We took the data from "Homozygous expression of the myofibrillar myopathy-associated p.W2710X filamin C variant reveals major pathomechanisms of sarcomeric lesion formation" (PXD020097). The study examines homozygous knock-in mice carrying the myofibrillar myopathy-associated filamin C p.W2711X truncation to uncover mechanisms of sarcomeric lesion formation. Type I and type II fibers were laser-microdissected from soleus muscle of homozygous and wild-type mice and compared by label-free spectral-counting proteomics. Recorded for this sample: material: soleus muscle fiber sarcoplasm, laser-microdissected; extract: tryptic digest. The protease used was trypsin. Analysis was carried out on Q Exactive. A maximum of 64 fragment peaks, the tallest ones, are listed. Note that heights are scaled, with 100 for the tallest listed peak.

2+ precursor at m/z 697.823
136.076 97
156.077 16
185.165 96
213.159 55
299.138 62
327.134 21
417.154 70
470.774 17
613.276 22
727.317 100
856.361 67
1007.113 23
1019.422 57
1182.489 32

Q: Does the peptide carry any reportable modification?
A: Yes, the peptide bears carbamidomethylation on C10.

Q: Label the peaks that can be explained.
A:
727.317 → y7
136.076 → imm. Y
185.165 → a2
417.154 → y3
856.361 → y8
299.138 → int. YY-CO
1019.422 → y9
213.159 → b2
1182.489 → y10
613.276 → y5
327.134 → int. YY
156.077 → y1

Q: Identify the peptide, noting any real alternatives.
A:
1. LVYYEGGPVC[+57.0215]TH | 99%